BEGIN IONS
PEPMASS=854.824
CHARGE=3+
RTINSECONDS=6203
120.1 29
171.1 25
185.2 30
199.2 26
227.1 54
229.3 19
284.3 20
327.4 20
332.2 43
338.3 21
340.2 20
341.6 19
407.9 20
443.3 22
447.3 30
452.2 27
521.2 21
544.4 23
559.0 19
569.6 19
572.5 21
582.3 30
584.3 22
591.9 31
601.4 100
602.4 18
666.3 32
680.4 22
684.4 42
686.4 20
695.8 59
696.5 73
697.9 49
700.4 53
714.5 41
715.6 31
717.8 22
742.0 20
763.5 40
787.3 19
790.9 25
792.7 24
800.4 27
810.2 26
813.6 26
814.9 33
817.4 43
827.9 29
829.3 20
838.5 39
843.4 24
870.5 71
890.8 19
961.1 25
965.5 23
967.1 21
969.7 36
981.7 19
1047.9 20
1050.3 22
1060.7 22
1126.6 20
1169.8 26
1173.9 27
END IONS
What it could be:
1) LLIEDLSFKLPPGGIVGVIGPN[Deamidated]GAGK	near certain
Theoretical neutral mass: 2561.4469 Da | Explained intensity: 35% | Order not shown by the fragments: D5-L10, P11-I15, G23-K26
Peaks accounted for:
- y7, 601.4
- y10, 870.5
- y16++, 695.8
- b2, 227.1
- y25+++, 817.4
- y4, 332.2
- y8, 714.5
- y11, 969.7
- y5, 447.3
- immonium F, 120.1
- a2, 199.2
- y9, 813.6
- y6, 544.4
- y7-NH3 or b5, 584.3
- y23+++, 742.0
- y22++, 1047.9
- b19++, 981.7
- y7 iso1, 602.4

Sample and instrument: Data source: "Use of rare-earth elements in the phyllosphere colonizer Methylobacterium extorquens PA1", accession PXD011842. The analysed material came from Methylorubrum extorquens PA1. Recorded for this sample: strain: PA1; material: bacterial cells. The protease here was trypsin. MS2 spectra: HCD, acquired on Orbitrap Fusion. Low-resolution MS/MS; allow 0.5 m/z on fragment masses.